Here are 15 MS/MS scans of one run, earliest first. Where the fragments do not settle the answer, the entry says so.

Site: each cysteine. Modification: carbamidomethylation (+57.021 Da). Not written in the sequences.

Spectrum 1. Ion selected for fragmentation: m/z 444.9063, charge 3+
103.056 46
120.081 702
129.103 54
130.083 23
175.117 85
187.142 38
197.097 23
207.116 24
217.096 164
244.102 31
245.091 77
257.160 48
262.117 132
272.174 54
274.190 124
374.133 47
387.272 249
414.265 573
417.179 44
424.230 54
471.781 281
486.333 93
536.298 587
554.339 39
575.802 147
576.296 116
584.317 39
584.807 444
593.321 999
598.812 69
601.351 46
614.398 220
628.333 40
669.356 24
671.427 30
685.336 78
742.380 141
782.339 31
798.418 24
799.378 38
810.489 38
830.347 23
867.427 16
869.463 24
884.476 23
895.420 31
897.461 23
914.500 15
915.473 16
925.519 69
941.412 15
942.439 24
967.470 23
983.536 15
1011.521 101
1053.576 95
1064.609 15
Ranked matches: {"FNEDGRQVIVR": "99%"}
Monoisotopic mass: 1331.6946 Da; Protein match: Galectin (lgals3b, A0A8C2CKZ7); Species: Cyprinus carpio; Observed mass: 1331.697 Da
Identified fragments:
120.081  imm. F
175.117  y1
245.091  b2-NH3
257.160  y2-NH3
262.117  b2
274.190  y2
374.133  b3-NH3
387.272  y3
414.265  y7^2
471.781  y8^2
486.333  y4
536.298  y9^2
584.317  y10-H2O^2
584.807  y10-NH3^2
593.321  y10^2
614.398  y5
810.489  y7-NH3
830.347  b7-NH3
925.519  y8-NH3
1053.576  y9-H2O

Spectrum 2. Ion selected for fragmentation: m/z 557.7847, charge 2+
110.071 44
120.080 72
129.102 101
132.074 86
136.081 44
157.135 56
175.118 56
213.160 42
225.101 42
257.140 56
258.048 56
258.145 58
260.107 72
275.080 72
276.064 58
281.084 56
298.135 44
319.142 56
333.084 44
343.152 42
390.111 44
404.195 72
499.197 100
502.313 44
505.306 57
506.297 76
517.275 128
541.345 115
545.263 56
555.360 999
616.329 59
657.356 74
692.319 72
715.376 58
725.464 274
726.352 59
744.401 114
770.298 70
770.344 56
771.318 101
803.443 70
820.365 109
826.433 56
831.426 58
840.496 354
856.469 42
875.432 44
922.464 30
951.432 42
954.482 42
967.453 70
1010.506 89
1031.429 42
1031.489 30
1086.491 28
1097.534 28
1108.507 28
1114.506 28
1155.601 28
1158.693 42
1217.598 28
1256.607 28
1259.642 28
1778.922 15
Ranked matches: {"NCDGIPALVR": "90%"}
Monoisotopic mass: 1113.5601 Da; Observed mass: 1113.555 Da
Identified fragments:
175.118  y1
275.080  b2
333.084  internal CDG
390.111  b3
555.360  y5
725.464  y7
840.496  y8

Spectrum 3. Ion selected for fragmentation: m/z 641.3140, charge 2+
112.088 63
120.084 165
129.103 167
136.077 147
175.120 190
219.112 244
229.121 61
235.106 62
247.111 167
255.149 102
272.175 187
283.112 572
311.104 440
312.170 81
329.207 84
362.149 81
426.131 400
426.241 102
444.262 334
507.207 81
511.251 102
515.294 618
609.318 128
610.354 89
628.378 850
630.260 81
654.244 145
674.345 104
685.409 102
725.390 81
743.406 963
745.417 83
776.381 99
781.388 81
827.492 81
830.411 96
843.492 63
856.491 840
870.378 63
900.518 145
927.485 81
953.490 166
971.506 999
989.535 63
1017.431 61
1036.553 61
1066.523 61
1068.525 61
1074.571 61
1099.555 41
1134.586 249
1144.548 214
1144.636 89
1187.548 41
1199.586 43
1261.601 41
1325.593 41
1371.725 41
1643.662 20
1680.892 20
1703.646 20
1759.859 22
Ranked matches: {"M[Oxidation]YDIDLAATPR": "99%"}
Monoisotopic mass: 1280.6071 Da; Observed mass: 1280.613 Da
Identified fragments:
112.088  imm. R-NH3
136.077  imm. Y
175.120  y1
255.149  y2-NH3
272.175  y2
283.112  a2
311.104  b2
426.131  b3
426.241  y4-H2O
444.262  y4
507.207  internal YDID
515.294  y5
628.378  y6
654.244  b5
725.390  y7-H2O
743.406  y7
856.491  y8
953.490  y9-H2O
971.506  y9
1134.586  y10

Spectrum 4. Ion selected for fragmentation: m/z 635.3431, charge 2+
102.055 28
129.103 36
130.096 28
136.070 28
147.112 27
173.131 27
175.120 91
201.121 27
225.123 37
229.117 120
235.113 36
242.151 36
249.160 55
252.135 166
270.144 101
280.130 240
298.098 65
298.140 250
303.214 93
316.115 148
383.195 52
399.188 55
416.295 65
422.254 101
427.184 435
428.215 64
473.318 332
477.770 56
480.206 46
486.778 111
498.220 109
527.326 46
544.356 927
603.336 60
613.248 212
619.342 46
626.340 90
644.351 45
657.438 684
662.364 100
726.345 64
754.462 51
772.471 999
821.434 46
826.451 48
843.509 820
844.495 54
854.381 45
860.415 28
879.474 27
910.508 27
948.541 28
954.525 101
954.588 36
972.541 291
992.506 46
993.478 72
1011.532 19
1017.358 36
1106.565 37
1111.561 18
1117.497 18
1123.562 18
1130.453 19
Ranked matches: {"[Gln->pyro-Glu]-QSVEADIAGLRK": "99%"}
Monoisotopic mass: 1268.6725 Da; Observed mass: 1268.672 Da
Identified fragments:
102.055  imm. E
129.103  y1-H2O
147.112  y1
201.121  internal VE-CO
229.117  internal VE
242.151  internal IAG
270.144  a3
280.130  b3-H2O
298.140  b3
303.214  y2
316.115  internal EAD
399.188  a4
416.295  y3
422.254  y8^2
427.184  b4
473.318  y4
477.770  y9-H2O^2
480.206  b5-H2O
486.778  y9^2
498.220  b5
527.326  y5-NH3
544.356  y5
613.248  b6
626.340  precursor-H2O^2
657.438  y6
726.345  b7
754.462  y7-H2O
772.471  y7
843.509  y8
854.381  b9
954.525  y9-H2O
972.541  y9
1106.565  b11-NH3
1123.562  b11

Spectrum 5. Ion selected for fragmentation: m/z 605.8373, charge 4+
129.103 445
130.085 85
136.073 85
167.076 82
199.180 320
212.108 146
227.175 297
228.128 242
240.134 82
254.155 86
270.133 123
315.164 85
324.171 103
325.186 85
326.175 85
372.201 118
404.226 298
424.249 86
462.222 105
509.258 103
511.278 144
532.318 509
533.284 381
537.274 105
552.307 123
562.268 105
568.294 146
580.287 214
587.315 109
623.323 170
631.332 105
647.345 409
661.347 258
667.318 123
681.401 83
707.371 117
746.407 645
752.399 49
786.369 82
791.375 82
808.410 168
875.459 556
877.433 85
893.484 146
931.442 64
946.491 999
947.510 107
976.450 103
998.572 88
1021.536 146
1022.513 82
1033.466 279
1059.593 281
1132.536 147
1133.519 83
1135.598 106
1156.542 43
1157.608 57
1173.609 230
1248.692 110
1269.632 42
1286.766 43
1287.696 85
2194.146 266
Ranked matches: {"IIGAKDHASIQLNIAEVDKATGR": "45%", "IIGAKDHASIQINIAEVDKATGR": "45%"}
The I/L forms fit the peaks equally well.
Observed mass: 2419.320 Da
Identified fragments, assuming the first:
199.180  a2
227.175  b2
315.164  internal AKD
324.171  y6^2
404.226  y4
532.318  y5
587.315  y11^2
647.345  y6
746.407  y7
875.459  y8
893.484  b9
946.491  y9
1059.593  y10
1173.609  y11
2194.146  y21

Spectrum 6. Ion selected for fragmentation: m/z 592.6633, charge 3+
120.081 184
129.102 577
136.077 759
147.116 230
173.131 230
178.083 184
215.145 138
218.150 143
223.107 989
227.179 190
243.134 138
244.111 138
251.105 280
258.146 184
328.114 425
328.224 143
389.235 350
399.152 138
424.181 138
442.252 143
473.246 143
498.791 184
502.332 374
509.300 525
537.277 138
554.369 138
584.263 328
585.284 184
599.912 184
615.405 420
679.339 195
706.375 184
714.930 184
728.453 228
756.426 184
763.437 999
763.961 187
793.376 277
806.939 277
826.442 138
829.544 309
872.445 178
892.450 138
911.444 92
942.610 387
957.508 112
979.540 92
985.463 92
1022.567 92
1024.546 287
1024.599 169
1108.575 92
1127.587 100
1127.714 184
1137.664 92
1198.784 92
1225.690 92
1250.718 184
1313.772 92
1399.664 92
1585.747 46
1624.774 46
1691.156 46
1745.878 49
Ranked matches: {"YSPDDAGKLTLLILEK": "99%"}
Monoisotopic mass: 1774.9717 Da; Observed mass: 1774.968 Da
Identified fragments:
129.102  y1-H2O
136.077  imm. Y
147.116  y1
223.107  a2
251.105  b2
258.146  y2-H2O
328.114  internal PDD
328.224  internal LTL
389.235  y3
399.152  internal PDDA
502.332  y4
509.300  y14^3
615.405  y5
714.930  y13^2
763.437  y14^2
806.939  b15-NH3^2
829.544  y7
942.610  y8
1198.784  y11

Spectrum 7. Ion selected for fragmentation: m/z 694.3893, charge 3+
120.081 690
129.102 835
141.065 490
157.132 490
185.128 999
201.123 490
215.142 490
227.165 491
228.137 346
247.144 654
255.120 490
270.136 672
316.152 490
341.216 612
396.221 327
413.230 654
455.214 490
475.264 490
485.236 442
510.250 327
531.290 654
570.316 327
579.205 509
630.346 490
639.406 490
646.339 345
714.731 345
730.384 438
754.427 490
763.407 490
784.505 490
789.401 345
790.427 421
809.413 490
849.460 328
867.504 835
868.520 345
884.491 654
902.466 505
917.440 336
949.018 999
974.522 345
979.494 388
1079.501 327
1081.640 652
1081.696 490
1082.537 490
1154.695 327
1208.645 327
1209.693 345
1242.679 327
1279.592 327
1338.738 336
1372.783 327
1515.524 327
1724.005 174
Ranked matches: {"AIEGIGTTEKTLIDILTHR": "90%"}
Monoisotopic mass: 2080.1528 Da; Observed mass: 2080.146 Da
Identified fragments:
157.132  a2
185.128  b2
228.137  internal GIG
413.230  y3
639.406  y5
754.427  y6
867.504  y7
884.491  y16^2
949.018  y17^2
1081.640  y9

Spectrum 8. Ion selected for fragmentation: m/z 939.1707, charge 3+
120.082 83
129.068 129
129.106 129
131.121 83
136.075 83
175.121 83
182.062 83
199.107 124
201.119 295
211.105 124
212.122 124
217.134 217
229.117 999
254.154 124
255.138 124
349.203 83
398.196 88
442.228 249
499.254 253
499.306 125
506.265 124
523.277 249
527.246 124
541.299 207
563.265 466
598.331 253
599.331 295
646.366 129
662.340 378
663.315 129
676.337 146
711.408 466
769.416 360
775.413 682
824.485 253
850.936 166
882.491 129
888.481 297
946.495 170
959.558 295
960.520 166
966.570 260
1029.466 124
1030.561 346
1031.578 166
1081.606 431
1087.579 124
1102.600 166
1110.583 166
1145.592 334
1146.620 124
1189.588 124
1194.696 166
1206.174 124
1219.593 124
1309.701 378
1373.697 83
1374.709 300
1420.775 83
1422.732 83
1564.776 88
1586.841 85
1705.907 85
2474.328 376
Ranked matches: {"EVIPTDKVEVGFKDLDAAILVGSM[Oxidation]PR": "98%"}
Monoisotopic mass: 2814.4837 Da; Observed mass: 2814.490 Da
Identified fragments:
120.082  imm. F
175.121  y1
211.105  b2-H2O
229.117  b2
442.228  internal PTDK
506.265  b9^2
541.299  internal PTDKV
563.265  y5
598.331  y6-CH4SO
662.340  y6
711.408  y7-CH4SO
775.413  y7
882.491  b8
888.481  y8
966.570  y10-CH4SO
1030.561  y10
1110.583  b10
1145.592  y11
1146.620  b22-H2O^2
1309.701  y13-CH4SO
1373.697  y13
1705.907  y16
2474.328  y23

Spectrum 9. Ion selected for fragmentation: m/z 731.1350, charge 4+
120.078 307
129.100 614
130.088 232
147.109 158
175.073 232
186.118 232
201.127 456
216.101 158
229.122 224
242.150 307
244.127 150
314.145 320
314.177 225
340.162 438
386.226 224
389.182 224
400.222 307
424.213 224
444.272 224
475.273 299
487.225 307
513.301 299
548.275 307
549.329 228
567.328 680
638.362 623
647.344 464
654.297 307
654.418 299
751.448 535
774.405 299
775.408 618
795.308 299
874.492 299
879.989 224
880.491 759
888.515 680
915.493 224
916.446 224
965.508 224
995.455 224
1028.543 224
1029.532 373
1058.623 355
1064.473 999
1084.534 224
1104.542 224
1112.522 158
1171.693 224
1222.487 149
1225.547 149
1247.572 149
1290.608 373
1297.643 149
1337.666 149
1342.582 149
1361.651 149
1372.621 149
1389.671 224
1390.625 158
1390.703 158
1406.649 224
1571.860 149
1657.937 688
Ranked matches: {"GVLKDYTGDDVTPQNFLAVLKGDAASVK": "90%"}
Monoisotopic mass: 2920.5182 Da; Observed mass: 2920.511 Da
Identified fragments:
120.078  imm. F
129.100  a2
130.088  y1-NH3
340.162  internal PQN
513.301  b5
647.344  y7
879.989  y17^2
888.515  y9
1058.623  y11
1064.473  b10
1171.693  y12
1247.572  b12-NH3
1361.651  b13
1657.937  y16

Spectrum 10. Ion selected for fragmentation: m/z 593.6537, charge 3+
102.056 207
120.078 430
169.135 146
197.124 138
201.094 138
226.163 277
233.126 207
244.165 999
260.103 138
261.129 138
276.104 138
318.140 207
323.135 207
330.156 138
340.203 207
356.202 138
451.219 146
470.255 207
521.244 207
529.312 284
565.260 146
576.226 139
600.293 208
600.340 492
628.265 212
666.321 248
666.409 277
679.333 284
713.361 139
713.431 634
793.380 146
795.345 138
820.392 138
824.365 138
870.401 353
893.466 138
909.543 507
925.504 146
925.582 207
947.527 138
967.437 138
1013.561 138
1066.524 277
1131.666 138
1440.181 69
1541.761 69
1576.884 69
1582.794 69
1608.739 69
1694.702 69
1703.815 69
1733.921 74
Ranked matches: {"FGPYYIEPVIAGLDPK": "90%"}
Monoisotopic mass: 1777.9291 Da; Observed mass: 1777.939 Da
Identified fragments:
102.056  imm. E
120.078  imm. F
244.165  y2
600.340  y6
628.265  b5
713.431  y7
870.401  b7
909.543  y9
967.437  b8
1066.524  b9

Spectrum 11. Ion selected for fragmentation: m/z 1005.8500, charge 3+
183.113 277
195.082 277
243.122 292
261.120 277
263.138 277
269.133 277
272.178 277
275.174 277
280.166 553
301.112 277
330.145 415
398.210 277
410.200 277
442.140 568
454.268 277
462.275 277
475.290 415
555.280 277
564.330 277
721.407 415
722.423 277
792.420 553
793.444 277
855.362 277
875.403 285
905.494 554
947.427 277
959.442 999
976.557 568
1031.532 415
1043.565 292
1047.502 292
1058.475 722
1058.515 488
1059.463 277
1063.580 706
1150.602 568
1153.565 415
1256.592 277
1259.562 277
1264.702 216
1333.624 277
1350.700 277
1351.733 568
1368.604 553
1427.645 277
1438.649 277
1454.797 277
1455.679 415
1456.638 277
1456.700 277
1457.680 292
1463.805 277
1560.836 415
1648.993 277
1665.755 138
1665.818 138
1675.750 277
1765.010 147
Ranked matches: {"KISEGDASGNVFYSPISISSALAM[Oxidation]VSLGAK": "90%"}
Monoisotopic mass: 3014.5271 Da; Observed mass: 3014.528 Da
Identified fragments:
275.174  y3
475.290  y5
792.420  y8
959.442  b10
976.557  y10
1047.502  b21-NH3^2
1058.515  b11
1063.580  y11
1150.602  y12
1438.649  b14-NH3
1455.679  b14
1463.805  y15
1560.836  y16
1665.818  b16

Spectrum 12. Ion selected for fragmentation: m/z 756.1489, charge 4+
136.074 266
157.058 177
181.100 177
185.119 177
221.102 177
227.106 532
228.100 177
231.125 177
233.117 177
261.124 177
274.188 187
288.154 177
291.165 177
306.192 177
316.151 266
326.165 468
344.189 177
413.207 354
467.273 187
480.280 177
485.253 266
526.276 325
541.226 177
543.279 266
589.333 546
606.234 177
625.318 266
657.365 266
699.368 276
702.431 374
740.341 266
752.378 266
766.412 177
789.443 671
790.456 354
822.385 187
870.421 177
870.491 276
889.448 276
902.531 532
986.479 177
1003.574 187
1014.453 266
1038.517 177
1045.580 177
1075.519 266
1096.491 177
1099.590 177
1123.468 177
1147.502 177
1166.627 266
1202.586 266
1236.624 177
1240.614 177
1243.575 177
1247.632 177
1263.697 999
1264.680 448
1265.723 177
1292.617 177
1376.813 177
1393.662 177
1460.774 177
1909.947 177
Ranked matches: {"YTPAASAAGVPEVSSASVIPYTLSLSVEVR": "90%"}
Monoisotopic mass: 3020.5706 Da; Observed mass: 3020.566 Da
Identified fragments:
136.074  imm. Y
274.188  y2
288.154  internal SLS
316.151  internal EVS
589.333  y5
789.443  y7
889.448  b10
902.531  y8
986.479  b11
1003.574  y9
1166.627  y10
1263.697  y11

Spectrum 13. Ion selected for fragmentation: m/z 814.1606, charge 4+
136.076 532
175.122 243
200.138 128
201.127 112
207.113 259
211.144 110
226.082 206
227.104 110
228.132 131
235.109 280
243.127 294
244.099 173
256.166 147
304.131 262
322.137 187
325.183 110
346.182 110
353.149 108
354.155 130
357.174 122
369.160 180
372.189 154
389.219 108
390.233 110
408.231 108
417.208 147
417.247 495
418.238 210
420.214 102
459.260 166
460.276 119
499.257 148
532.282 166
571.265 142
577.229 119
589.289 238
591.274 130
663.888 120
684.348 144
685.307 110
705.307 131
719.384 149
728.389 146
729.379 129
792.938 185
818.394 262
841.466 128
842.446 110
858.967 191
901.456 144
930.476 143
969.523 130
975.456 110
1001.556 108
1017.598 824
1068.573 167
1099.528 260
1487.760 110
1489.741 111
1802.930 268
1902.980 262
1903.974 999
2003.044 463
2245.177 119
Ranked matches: {"YASILNGYQNQVTSMEQQLVQLRGDLER": "90%"}
Monoisotopic mass: 3252.6197 Da; Observed mass: 3252.613 Da
Identified fragments:
136.076  imm. Y
175.122  y1
207.113  a2
235.109  b2
304.131  b3-H2O
322.137  b3
417.208  b4-H2O
417.247  y3
499.257  internal EQQL
532.282  y4
589.289  y5
663.888  y11^2
719.384  b7
841.466  y7-NH3
901.456  y15^2
969.523  y8-NH3
1068.573  y9-NH3
1902.980  y16

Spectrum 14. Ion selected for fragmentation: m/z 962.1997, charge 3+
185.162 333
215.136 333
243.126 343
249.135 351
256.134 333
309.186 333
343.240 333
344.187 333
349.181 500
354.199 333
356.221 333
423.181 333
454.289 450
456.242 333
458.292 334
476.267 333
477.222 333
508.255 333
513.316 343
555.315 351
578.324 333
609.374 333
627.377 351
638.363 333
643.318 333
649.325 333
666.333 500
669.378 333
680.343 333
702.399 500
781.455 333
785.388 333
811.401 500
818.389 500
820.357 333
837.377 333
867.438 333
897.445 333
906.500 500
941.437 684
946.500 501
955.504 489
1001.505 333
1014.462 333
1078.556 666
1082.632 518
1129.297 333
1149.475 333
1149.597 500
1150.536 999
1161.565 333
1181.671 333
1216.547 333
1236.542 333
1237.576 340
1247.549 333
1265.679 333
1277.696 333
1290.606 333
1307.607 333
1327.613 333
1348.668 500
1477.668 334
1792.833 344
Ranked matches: {"NKGLLTPGTSLVLLEAQAATGFMIDPVK": "90%"}
Monoisotopic mass: 2883.5780 Da; Observed mass: 2883.577 Da
Identified fragments:
343.240  y3
456.242  internal PGTSL
476.267  b10-H2O^2
555.315  internal PGTSLV
609.374  b6-H2O
627.377  b6
666.333  y13-NH3^2
702.399  y6
781.455  b8
1078.556  y10
1082.632  b11
1149.597  y11
1181.671  b12
1348.668  y13

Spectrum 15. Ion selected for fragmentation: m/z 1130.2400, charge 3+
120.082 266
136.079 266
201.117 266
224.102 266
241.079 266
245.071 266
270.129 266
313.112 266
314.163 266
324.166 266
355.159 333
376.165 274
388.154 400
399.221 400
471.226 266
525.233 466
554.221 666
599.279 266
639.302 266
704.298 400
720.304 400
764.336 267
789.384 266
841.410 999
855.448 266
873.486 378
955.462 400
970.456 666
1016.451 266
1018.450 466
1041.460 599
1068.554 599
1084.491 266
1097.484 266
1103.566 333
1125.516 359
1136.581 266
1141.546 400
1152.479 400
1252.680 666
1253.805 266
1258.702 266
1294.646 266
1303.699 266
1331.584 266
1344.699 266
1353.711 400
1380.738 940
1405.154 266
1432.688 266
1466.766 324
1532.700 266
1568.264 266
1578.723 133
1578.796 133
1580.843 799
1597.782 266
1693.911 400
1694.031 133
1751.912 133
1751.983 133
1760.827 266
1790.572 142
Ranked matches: {"[Acetyl]-AAPSGGGDTVEGIGNEQIISLGAALLNNFIYER": "90%"}
Monoisotopic mass: 3387.6947 Da; Observed mass: 3387.698 Da
Identified fragments:
120.082  imm. F
376.165  internal NNF
841.410  y6
955.462  y7
1041.460  b12
1068.554  y8
1252.680  y10
1380.738  y12
1580.843  y14
1693.911  y15

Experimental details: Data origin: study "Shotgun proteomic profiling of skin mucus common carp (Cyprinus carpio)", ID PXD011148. The sample analysed here came from Cyprinus carpio. Conditions of this sample: material: skin mucus; treatment: Ichthyophthirius multifiliis exposure by cohabitation; time: 9 days post-exposure; group: exposed 9 days. Digestion protease: trypsin. Instrument of acquisition: TripleTOF 5600.